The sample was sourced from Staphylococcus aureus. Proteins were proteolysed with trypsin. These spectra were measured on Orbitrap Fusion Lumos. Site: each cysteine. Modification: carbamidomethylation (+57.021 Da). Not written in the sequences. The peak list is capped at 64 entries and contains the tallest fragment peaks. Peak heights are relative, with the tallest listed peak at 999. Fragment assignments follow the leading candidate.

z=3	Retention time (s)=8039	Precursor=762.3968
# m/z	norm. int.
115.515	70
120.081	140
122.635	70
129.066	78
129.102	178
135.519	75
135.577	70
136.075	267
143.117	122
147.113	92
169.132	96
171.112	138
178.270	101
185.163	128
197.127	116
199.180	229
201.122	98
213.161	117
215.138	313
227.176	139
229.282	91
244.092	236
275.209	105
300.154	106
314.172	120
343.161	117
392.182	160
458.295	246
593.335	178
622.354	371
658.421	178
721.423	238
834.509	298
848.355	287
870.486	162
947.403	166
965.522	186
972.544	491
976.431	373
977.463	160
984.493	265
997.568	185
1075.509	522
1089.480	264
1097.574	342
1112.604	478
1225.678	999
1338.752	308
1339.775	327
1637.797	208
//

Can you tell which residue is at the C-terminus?
The residue is lysine (K).

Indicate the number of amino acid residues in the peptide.
The peptide has 20 residues.

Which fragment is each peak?
y1+ +K (147.113); y2+ +K (275.209); y5+ +AEF (622.354); y6+ +V (721.423); y7+ +L (834.509); y8+ +Y (997.568); y9+ +D (1112.604); y10+ +I (1225.678); y11+ +I (1338.752); b2+ +LG (171.112); b4+ +GD (343.161); b9+ (947.403); y1-H2O+ (129.102); a2+ (143.117); internal VAE (300.154); internal IDY (392.182); F immonium (120.081); Y immonium (136.075)

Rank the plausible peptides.
LGGDDFDQVIIDYLVAEFKK 99%

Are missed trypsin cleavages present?
Missed cleavage count: 1; located after K19.